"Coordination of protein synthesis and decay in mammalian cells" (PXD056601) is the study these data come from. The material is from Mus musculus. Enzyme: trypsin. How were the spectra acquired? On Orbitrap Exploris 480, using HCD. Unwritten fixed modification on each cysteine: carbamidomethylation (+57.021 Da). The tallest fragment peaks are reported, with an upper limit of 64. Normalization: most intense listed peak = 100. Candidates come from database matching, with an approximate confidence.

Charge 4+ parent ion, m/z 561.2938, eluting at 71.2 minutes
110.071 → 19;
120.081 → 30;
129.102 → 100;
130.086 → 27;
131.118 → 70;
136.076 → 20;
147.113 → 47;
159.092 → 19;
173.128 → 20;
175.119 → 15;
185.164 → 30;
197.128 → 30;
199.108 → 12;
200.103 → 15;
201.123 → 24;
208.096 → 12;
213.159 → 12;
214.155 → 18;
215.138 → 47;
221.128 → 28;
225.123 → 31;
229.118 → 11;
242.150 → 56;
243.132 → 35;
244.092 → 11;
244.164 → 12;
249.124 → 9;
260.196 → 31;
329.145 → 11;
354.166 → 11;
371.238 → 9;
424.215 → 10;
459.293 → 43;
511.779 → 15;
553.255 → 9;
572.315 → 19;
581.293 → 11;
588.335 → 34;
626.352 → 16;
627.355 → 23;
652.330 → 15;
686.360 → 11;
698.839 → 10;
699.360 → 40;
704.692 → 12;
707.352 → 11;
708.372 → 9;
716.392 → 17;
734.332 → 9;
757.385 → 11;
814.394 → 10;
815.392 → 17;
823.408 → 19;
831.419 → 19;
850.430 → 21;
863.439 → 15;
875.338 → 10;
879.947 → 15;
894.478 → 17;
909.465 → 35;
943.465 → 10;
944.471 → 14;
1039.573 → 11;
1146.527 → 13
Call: LQLEIDQKKDAEDQEAQLK (prob. 99%)
PTMs: none | Theoretical neutral mass: 2241.1489 Da | Precursor error: -1.2 ppm | Bonds covered: 11 of 18 | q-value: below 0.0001 | Species: Mus musculus | Observed mass: 2241.146 Da | Order taken from the database: L1-Q2, D6-K9, D10-E12, A16-Q17
Identified fragments: 129.102 (y1-H2O), 130.086 (y1-NH3), 147.113 (y1), 214.155 (a2), 225.123 (b2-NH3), 242.150 (b2), 260.196 (y2), 329.145 (int(QEA)), 459.293 (y4), 588.335 (y5), 699.360 (b18³⁺), 716.392 (y6), 757.385 (y13-NH3²⁺), 814.394 (y7-NH3), 823.408 (y14²⁺), 831.419 (y7), 879.947 (y15²⁺), 944.471 (y16²⁺), 1146.527 (y10)